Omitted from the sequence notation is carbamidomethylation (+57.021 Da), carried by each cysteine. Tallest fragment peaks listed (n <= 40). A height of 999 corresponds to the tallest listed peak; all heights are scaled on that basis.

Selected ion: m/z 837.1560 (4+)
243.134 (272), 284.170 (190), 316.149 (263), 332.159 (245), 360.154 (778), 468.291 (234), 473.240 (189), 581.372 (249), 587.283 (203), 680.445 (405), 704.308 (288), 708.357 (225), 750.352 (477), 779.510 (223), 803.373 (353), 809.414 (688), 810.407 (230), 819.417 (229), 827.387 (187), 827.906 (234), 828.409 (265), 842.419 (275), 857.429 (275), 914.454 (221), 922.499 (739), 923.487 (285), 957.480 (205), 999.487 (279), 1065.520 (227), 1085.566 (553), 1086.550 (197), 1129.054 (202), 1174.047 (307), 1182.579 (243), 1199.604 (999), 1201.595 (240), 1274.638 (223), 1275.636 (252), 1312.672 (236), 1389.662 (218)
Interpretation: IEAMQMVPVPSSTFGSFFDGDCYVVLAIHK 90%
Chemical formula: C152H229N35O44S3
Calculated monoisotopic mass: 3344.5920 Da
Error: +0.9 ppm
Explained intensity: 46%
Protein: Villin-1 (Vil1, Q62468)
Location: 24-53
Residues whose order the peaks leave open: I1-E2, A3-M6, P8-V9, P10-F14, G15-S16, G20-Y23, A27-I28, H29-K30
Fragment annotation: 284.170 y2 +HK | 468.291 y4 +AI | 581.372 y5 +L | 680.445 y6 +V | 779.510 y7 +V | 1274.638 y11 | 1389.662 y12 +D | 842.419 y14^2 +FF | 914.454 y16^2 +GS | 1174.047 y21^2 | 243.134 b2 +IE | 704.308 b6 | 803.373 b7 +V | 999.487 b9 +PV | 1085.566 y9-NH3 | 1199.604 y10-H2O | 1312.672 y24-H2O^2 | 1275.636 y11 isotope

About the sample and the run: The specimen is from Mus musculus. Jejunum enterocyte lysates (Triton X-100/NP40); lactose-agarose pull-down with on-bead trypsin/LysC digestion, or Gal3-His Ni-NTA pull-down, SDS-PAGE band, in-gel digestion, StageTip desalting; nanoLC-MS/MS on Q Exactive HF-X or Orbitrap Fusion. Sample conditions: strain: C57BL/6; material: jejunum enterocytes. The digest was prepared with trypsin. Tandem mass spectra were obtained by HCD.